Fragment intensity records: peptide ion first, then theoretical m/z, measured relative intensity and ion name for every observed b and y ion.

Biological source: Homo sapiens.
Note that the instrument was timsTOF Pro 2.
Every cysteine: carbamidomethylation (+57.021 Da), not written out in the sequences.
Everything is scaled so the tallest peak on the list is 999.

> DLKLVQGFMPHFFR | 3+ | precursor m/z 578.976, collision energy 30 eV
229.1183 360 b(2)
303.6610 230 y(4) 2+
322.1874 194 y(2)
349.2158 301 b(6) 2+
352.1874 310 y(5) 2+
357.2133 162 b(3)
377.7265 95 b(7) 2+
451.2607 270 b(8) 2+
469.2558 248 y(3)
470.2973 342 b(4)
491.2418 99 y(7) 2+
519.7526 387 y(8) 2+
569.3657 414 b(5)
583.7819 185 y(9) 2+
606.3147 635 y(4)
633.3160 450 y(10) 2+
689.8581 144 y(11) 2+
697.4243 180 b(6)
703.3674 999 y(5)
753.9056 180 y(12) 2+
754.4457 459 b(7)
834.4080 149 y(6)
901.5142 373 b(8)
981.4764 239 y(7)
1038.4978 140 y(8)
1166.5564 117 y(9)
1265.6248 117 y(10)
1378.7089 54 y(11)

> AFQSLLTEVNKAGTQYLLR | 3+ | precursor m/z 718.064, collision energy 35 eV
219.1128 415 b(2)
347.1714 465 b(3)
401.2871 386 y(3)
434.2034 366 b(4)
547.2875 544 b(5)
564.3504 485 y(4)
582.3302 504 y(10) 2+
631.8644 574 y(11) 2+
651.8563 465 b(12) 2+
660.3715 218 b(6)
692.4090 732 y(5)
696.3857 594 y(12) 2+
746.9095 396 y(13) 2+
793.4567 109 y(6)
794.9201 287 b(15) 2+
803.4516 673 y(14) 2+
850.4781 999 y(7)
859.9936 237 y(15) 2+
903.5096 682 y(16) 2+
921.5153 504 y(8)
967.5389 781 y(17) 2+
1049.6102 99 y(9)
1163.6531 99 y(10)
1262.7216 386 y(11)
1391.7642 267 y(12)
1492.8118 386 y(13)

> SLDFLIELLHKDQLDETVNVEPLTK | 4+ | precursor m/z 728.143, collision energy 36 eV
248.1605 130 y(2)
316.1503 270 b(3)
458.2973 999 y(4)
463.2187 699 b(4)
576.3028 689 b(5)
587.3399 539 y(5)
686.4083 529 y(6)
800.4512 579 y(7)
818.4294 490 b(7)
899.5197 829 y(8)
931.5135 559 b(8)
933.4838 110 y(16) 2+
955.4989 649 b(16) 2+
990.0258 280 y(17) 2+
1000.5673 390 y(9)
1112.5785 130 b(19) 2+